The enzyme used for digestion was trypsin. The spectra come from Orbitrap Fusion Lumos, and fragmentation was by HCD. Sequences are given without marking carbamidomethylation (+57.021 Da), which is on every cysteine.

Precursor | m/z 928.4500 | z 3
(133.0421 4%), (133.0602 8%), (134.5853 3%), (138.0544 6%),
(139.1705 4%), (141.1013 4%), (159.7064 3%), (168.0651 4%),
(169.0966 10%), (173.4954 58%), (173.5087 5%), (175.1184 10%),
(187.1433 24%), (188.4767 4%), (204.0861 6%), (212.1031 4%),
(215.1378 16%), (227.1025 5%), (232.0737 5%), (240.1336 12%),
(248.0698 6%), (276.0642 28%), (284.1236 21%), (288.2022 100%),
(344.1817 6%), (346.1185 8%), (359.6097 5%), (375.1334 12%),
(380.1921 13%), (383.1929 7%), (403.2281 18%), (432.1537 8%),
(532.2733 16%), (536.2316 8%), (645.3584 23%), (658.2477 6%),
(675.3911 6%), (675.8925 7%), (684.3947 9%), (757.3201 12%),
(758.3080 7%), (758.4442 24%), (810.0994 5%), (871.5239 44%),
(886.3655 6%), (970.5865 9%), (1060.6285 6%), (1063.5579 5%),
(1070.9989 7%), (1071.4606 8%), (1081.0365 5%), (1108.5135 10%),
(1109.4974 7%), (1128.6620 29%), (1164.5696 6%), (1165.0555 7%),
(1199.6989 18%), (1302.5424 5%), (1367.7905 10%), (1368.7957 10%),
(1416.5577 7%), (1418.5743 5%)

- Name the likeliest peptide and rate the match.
  DCVGPEVENACANPAAGTVILLEN(deam)LR
Certainty: confident

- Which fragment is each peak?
  * 288.20 = y2
* 871.52 = y7
* 1128.66 = y10
* 276.06 = b2
* 758.44 = y6
* 645.36 = y5
* 284.12 = int GPE
* 1199.70 = y11
* 403.23 = y3
* 532.27 = y4
* 375.13 = b3
* 240.13 = int PAA
* 757.32 = b7
* 175.12 = y1
* 1368.80 = y13 M+1
* 169.10 = int PA
* 1367.79 = y13
* 684.39 = y13++
* 970.59 = y8
* 346.12 = int NAC
* 1071.46 = b10
* 432.15 = b4
* 383.19 = int VGPE
* 1416.56 = b13
* 675.89 = y13-NH3++
* 886.37 = b8
* 658.25 = b6
* 248.07 = a2
* 675.39 = y13-H2O++
* 227.10 = int PE
* 232.07 = int AC
* 1063.56 = y20++
* 212.10 = int NP
* 141.10 = int PA-CO
* 133.04 = C(cam) immonium

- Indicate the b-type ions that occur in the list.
  b2, b3, b4, b6, b7, b8, b10 and b13.

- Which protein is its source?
  Phosphoglycerate kinase 1 (Pgk1, P09411), residues 98 to 123.

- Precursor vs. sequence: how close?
  The m/z calculates to 928.4495, so the error is +0.6 ppm.

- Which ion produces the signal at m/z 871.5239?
  The ion y7 gives the peak at m/z 871.5239; it corresponds to the last 7 residues (ILLENLR), charge 1+.